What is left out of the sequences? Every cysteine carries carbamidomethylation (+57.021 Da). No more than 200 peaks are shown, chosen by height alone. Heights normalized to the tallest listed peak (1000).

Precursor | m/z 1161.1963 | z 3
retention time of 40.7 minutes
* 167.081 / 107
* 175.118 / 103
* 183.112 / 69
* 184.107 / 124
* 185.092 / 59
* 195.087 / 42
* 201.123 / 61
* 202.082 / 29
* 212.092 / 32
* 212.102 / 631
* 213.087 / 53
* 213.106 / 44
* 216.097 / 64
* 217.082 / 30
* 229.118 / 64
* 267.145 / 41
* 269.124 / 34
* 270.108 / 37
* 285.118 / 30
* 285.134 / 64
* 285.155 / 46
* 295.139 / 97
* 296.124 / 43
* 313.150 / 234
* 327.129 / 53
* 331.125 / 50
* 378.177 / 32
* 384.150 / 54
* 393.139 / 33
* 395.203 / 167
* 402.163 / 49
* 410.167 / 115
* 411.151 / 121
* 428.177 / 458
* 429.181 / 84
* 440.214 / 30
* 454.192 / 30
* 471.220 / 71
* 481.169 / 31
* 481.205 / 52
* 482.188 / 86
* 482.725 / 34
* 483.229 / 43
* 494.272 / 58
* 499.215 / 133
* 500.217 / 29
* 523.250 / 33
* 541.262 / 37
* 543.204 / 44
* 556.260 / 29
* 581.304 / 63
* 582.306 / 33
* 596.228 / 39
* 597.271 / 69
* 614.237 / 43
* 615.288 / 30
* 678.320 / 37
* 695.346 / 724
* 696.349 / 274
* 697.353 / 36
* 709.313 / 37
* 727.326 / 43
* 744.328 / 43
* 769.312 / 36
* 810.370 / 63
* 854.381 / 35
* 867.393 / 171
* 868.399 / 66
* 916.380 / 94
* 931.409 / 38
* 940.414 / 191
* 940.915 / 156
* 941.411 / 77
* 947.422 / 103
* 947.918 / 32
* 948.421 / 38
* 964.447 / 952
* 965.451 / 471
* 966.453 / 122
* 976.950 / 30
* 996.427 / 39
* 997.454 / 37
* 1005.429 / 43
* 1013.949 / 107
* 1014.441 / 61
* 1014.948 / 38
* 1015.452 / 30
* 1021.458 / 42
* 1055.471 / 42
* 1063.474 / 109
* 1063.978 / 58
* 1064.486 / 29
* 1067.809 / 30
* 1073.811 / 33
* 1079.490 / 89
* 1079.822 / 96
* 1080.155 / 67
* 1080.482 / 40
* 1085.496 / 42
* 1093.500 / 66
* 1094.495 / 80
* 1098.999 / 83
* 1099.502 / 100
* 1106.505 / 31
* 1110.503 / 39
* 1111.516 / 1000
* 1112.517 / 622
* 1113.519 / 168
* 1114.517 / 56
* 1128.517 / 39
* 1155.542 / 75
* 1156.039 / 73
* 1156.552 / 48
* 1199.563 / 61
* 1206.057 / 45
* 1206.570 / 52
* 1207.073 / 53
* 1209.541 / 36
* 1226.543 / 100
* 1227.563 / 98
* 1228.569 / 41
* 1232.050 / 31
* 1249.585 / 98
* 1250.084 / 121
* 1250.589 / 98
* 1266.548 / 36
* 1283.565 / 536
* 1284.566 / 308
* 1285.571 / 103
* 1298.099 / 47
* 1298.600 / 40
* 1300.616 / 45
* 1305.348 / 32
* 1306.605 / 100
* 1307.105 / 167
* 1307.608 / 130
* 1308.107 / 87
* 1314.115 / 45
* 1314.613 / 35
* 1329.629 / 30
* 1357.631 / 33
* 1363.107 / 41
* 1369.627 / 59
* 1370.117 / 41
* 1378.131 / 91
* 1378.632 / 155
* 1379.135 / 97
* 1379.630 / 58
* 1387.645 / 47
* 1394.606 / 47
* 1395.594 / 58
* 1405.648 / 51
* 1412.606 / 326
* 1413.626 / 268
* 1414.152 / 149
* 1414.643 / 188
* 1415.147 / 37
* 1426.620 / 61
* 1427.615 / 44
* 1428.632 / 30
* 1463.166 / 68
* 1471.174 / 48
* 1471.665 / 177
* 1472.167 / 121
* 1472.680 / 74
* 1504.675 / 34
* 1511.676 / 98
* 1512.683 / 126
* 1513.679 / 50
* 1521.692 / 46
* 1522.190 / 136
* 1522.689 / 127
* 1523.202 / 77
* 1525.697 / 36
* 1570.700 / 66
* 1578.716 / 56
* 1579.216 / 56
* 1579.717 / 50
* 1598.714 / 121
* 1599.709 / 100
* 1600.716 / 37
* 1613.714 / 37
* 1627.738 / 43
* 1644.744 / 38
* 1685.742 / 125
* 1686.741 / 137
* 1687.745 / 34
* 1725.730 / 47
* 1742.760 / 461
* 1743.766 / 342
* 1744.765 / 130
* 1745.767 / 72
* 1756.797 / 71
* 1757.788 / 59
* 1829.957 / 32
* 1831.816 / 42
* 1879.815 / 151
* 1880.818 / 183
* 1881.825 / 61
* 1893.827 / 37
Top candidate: IDPNTDAE(me)NSTLAVFHGSSVEGDFPGDNSVGYR
P(correct): 90%
Chemical formula: C149H221N41O56
Error: -1.0 ppm
Matched intensity: 77%
Cleavages seen: 29 of 32
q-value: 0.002
Protein: YD repeat protein (Fjoh_0606, A5FMC0)
Residues: 2892-2924
Precursor neutral mass: 3480.567 Da
Order not shown by the fragments: I1-D2, D6-A7, G31-Y32
Fragment assignments:
ion	m/z
y1	175.118
y3	395.203
y4	494.272
y5	581.304
y6	695.346
y7	810.370
y8	867.393
y9	964.447
y9²⁺	482.725
y10	1111.516
y10²⁺	556.260
y11	1226.543
y12	1283.565
y13	1412.606
y14	1511.676
y15	1598.714
y16	1685.742
y17	1742.760
y18	1879.815
y18²⁺	940.414
y19²⁺	1013.949
y20²⁺	1063.474
y21²⁺	1098.999
y22²⁺	1155.542
y23²⁺	1206.057
y24²⁺	1249.585
y25²⁺	1306.605
y26²⁺	1378.131
y28²⁺	1471.174
y29²⁺	1521.692
y30²⁺	1578.716
b2	229.118
b4	440.214
b5	541.262
b7	727.326
b22²⁺	1128.517
y3-NH3	378.177
y6-NH3	678.320
y9-NH3	947.422
y10-H2O	1093.500
y10-NH3	1094.495
y12-NH3	1266.548
y13-H2O	1394.606
y17-NH3	1725.730
y18-H2O²⁺	931.409
y19-NH3²⁺	1005.429
y25-NH3²⁺	1298.099
y26-NH3²⁺	1369.627
y29-H2O²⁺	1512.683
b5-H2O	523.250
b7-H2O	709.313
b19-H2O²⁺	976.950
a2	201.123
int PN-CO	184.107
int DP-CO	185.092
int HG	195.087
int NS	202.082
int PN	212.102
int DP	213.087
int NT	216.097
int TD	217.082
int PGD	270.108
int FH	285.134
int PNT-H2O	295.139
int PNT	313.150
int DPN	327.129
int NTD	331.125
int PGDN	384.150
int NTDA	402.163
int DPNT	428.177
int PNTDA	499.215
int PN 13C	213.106
int DPNT 13C	429.181
int PNTDA 13C	500.217
y5 13C	582.306
y6 13C	696.349
y6 13C2	697.353
y8 13C	868.399
y18²⁺ 13C	940.915
y18²⁺ 13C2	941.411
y9-NH3 13C	948.421
y9 13C	965.451
y9 13C2	966.453
y20²⁺ 13C	1063.978
y20²⁺ 13C2	1064.486
y21²⁺ 13C	1099.502
y10 13C	1112.517
y10 13C2	1113.519
y10 13C3	1114.517
y22²⁺ 13C	1156.039
y23²⁺ 13C	1206.570
y23²⁺ 13C2	1207.073
y24²⁺ 13C	1250.084
y24²⁺ 13C2	1250.589
y12 13C	1284.566
y12 13C2	1285.571
y25-NH3²⁺ 13C	1298.600
y25²⁺ 13C	1307.105
y25²⁺ 13C2	1307.608
y25²⁺ 13C3	1308.107
y26-NH3²⁺ 13C	1370.117
y26²⁺ 13C	1378.632
y26²⁺ 13C2	1379.135
y26²⁺ 13C3	1379.630
y29²⁺ 13C	1522.190
y29²⁺ 13C2	1522.689
y29²⁺ 13C3	1523.202
y30²⁺ 13C	1579.216
y30²⁺ 13C2	1579.717
y15 13C	1599.709
y15 13C2	1600.716
y16 13C	1686.741
y16 13C2	1687.745
y17 13C	1743.766
y17 13C2	1744.765
y17 13C3	1745.767
y18 13C	1880.818
y18 13C2	1881.825

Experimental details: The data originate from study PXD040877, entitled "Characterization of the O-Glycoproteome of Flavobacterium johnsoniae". In terms of species, the sample is from Flavobacterium johnsoniae UW101. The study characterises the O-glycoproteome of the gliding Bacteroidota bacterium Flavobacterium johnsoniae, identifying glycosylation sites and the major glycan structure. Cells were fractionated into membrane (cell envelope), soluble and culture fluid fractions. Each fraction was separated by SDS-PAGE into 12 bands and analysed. Sample details: strain: UW101; extract: SDS-PAGE gel bands, trypsin digest. The protease here was trypsin. Measured on Orbitrap Fusion Lumos.